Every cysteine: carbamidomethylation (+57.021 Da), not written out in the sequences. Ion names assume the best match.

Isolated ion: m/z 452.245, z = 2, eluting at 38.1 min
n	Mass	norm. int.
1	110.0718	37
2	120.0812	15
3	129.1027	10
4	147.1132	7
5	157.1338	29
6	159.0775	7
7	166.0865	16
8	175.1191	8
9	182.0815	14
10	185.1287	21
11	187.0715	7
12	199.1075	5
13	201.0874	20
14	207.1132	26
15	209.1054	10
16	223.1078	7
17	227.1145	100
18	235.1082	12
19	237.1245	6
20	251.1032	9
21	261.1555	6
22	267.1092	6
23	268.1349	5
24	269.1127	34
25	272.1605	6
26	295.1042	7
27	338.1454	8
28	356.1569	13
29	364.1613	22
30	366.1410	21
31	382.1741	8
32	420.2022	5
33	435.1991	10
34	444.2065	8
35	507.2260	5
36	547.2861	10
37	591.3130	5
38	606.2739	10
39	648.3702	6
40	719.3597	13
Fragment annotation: y1-18 (129.1027), y1 (147.1132), a2 (157.1338), b2 (185.1287), y2 (261.1555), y5 (606.2739), y6 (719.3597)
Match: AIITEDNK (prob. 0.95)
Modifications: none
Chemical formula: C38H66N10O15
Matched intensity: 17%
Bonds covered: 4 of 7
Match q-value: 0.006

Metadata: The sample: organism: Gallus gallus; fraction: high-pH fraction 7. The digestion used trypsin. Run on Q Exactive, fragmented with HCD.